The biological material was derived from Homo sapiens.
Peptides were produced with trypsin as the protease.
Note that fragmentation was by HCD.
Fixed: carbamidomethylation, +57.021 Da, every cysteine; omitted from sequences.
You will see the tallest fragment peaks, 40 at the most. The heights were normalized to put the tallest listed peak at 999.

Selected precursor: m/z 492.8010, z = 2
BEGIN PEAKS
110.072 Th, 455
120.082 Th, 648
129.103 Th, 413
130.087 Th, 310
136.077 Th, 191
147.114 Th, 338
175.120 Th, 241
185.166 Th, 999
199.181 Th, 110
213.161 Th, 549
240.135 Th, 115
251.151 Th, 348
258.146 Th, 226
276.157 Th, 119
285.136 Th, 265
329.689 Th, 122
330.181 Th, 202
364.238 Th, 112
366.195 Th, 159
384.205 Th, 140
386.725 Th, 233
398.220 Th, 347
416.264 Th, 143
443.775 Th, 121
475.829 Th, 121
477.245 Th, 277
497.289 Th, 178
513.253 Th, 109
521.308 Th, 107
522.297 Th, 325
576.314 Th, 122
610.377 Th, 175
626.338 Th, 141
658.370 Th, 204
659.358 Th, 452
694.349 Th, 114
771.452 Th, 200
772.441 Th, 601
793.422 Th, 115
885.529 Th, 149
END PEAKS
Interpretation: VLLHFVQ[+0.9840]K, 0.99
Elemental formula: C48H77N11O11; Explained intensity: 75%; Bonds covered: 7 of 7; Protein's organism: Homo sapiens; Precursor neutral mass: 983.587 Da
Fragment ions:
110.072 → imm(H)
120.082 → imm(F)
129.103 → y(1)-18
130.087 → y(1)-17
147.114 → y(1)
185.166 → a(2)
213.161 → b(2)
251.151 → internal LH
258.146 → y(2)-18
276.157 → y(2)
285.136 → internal HF
330.181 → y(5)^2
364.238 → internal LLH
384.205 → internal HFV
386.725 → y(6)^2
398.220 → internal LHF
497.289 → internal LHFV
513.253 → internal HFVQ[+0.9840]
522.297 → y(4)
610.377 → b(5)
659.358 → y(5)
772.441 → y(6)
885.529 → y(7)